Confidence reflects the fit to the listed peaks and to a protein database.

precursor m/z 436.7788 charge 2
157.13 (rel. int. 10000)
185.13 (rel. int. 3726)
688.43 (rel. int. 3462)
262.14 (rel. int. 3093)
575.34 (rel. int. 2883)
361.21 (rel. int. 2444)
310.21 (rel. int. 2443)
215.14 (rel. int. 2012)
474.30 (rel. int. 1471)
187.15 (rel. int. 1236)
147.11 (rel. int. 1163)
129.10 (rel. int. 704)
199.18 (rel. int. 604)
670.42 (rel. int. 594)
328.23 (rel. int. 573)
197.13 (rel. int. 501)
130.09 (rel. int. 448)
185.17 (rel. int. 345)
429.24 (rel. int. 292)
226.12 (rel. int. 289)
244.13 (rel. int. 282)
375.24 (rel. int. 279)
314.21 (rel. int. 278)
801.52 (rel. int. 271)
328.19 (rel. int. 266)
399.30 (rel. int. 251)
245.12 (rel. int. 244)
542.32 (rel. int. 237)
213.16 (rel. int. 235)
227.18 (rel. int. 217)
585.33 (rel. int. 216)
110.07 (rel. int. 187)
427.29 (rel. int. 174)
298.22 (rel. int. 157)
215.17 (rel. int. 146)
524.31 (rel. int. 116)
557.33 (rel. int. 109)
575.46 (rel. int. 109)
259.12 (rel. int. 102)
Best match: ALLTLVDK, confident, 99%
Explained intensity: 88%; Bonds covered: 7 of 7; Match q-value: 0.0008; Observed mass: 871.543 Da; Order not fixed by the main ion series: none
Peaks accounted for: 147.11 [y1 +K], 262.14 [y2 +D], 361.21 [y3 +V], 474.30 [y4 +L], 575.34 [y5 +T], 688.43 [y6 +L], 801.52 [y7 +L], 185.13 [b2 +AL], 298.22 [b3 +L], 129.10 [y1-H2O], 130.09 [y1-NH3], 244.13 [y2-H2O], 245.12 [y2-NH3], 557.33 [y5-H2O], 670.42 [y6-H2O], 157.13 [a2], 185.17 [int. LV-CO], 187.15 [int. LT-CO], 197.13 [int. LT-H2O], 199.18 [int. LL-CO], 213.16 [int. LV], 215.14 [int. LT], 227.18 [int. LL], 314.21 [int. TLV], 328.19 [int. LVD], 427.29 [int. LTLV], 429.24 [int. TLVD]

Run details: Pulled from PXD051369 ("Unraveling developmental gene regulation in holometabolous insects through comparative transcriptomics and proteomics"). The sample under study is from Bombyx mori. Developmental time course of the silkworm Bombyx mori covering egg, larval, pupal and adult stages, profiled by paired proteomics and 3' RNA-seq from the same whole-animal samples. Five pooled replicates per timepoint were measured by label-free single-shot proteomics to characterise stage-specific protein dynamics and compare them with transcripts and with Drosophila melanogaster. The sample: material: whole animal; time: egg, freshly laid (white); stage: egg. For digestion, trypsin was used. Acquisition details: instrument Orbitrap Exploris 480, fragmentation HCD.